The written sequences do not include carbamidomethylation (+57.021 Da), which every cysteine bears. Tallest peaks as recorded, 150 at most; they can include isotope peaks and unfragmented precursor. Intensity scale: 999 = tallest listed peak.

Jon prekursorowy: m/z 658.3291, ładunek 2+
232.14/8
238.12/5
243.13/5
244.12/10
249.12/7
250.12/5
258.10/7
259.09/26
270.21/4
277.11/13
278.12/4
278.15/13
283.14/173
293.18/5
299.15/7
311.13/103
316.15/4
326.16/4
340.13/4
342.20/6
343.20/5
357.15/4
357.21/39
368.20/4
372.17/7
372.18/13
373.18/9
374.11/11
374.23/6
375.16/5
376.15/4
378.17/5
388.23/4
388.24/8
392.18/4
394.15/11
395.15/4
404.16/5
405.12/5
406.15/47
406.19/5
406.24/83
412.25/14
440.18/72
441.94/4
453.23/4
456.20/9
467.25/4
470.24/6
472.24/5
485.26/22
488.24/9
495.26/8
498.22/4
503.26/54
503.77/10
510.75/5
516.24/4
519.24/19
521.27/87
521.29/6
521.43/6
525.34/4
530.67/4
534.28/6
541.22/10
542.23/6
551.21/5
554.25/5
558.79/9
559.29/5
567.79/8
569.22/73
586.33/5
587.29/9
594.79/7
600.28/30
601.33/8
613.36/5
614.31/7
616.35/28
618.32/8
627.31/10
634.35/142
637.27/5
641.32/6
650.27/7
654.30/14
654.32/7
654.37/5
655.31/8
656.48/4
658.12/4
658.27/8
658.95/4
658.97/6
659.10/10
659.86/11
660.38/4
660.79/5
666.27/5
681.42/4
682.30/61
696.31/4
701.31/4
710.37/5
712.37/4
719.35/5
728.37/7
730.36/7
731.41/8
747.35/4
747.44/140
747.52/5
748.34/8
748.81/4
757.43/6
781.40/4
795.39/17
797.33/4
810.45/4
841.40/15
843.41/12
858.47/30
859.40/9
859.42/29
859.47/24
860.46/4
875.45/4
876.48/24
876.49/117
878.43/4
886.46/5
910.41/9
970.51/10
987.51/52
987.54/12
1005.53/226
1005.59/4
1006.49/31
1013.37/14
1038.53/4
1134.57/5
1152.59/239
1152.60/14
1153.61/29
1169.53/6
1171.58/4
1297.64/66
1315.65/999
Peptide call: YFEQ[Deamidated]LIDKMK
How sure: 0.99
Close rivals: n/a
PTMs: deamidation on Q4 | Precursor error: -7.1 ppm | Explained intensity: 70% | Bonds covered: 9 of 9 | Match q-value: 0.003 | Measured neutral mass: 1314.644 Da | Stretches of unproven order: none
Annotation: 278.15 = y2+, 406.24 = y3+, 521.27 = y4+, 634.35 = y5+, 747.44 = y6+, 876.49 = y7+, 1005.53 = y8+, 503.26 = y8++, 1152.60 = y9+, 311.13 = b2+, 440.18 = b3+, 569.22 = b4+, 682.30 = b5+, 795.39 = b6+, 910.41 = b7+, 1169.53 = b9+, 616.35 = y5-H2O+, 858.47 = y7-H2O+, 987.51 = y8-H2O+, 1134.57 = y9-H2O+, 567.79 = y9-H2O++, 551.21 = b4-H2O+, 510.75 = b8-H2O++, 283.14 = a2+, 1315.65 = parent+, 342.20 = internal LID, 357.21 = internal IDK, 406.15 = internal FEQ[Deamidated], 485.26 = internal EQ[Deamidated]LI, 519.24 = internal FEQ[Deamidated]L, 503.77 = y8++ 13C, 859.47 = y7-H2O+ 13C

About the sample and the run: Cleavage enzyme: trypsin.